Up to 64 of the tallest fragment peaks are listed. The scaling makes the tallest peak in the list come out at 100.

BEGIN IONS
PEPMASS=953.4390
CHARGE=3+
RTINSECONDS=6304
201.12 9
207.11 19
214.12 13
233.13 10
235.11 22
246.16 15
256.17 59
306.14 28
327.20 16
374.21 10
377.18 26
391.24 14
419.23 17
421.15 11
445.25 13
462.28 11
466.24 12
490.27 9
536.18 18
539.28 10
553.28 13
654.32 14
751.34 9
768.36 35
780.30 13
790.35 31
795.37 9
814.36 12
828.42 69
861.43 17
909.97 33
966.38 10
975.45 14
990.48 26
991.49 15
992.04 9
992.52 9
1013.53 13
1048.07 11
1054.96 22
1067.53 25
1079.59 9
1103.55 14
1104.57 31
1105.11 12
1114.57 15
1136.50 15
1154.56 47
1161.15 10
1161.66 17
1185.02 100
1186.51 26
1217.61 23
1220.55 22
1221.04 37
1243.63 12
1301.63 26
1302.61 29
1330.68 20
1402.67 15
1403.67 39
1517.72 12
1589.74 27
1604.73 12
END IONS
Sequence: ALAYAPYC[Carbamidomethyl]DMLWC[Carbamidomethyl]ETGKPNIEEAR
Probability: 0.99
Mods: carbamidomethylation on C8 and carbamidomethylation on C13; Molecular formula: C125H188N32O39S3; Precursor mass error: +2.7 ppm; Share of listed intensity explained: 39%; Bonds covered: 11 of 23; Protein match: isocitrate lyase (NEMVEDRAFT_v1g179675, A7RM89); Protein's organism: Nematostella vectensis; Neutral mass: 2857.295 Da
Identified fragments: {"y19++": 1185.02, "y7": 828.42, "b3": 256.17, "y12": 1403.67, "int(AYA)": 306.14, "y13": 1589.74, "y20++": 1220.55, "y17++": 1054.96, "int(PYC[Carbamidomethyl]D)": 536.18, "b4": 419.23, "y18++": 1136.50, "y2": 246.16, "y10": 1114.57, "a4": 391.24, "int(PYC[Carbamidomethyl]DML)": 780.30, "y11": 1243.63, "int(PYC[Carbamidomethyl])": 421.15, "b5": 490.27, "y13++": 795.37}

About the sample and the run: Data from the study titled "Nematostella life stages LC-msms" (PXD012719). The sample was obtained from Nematostella vectensis. Digested with trypsin. Recorded with HCD fragmentation (instrument: Q Exactive).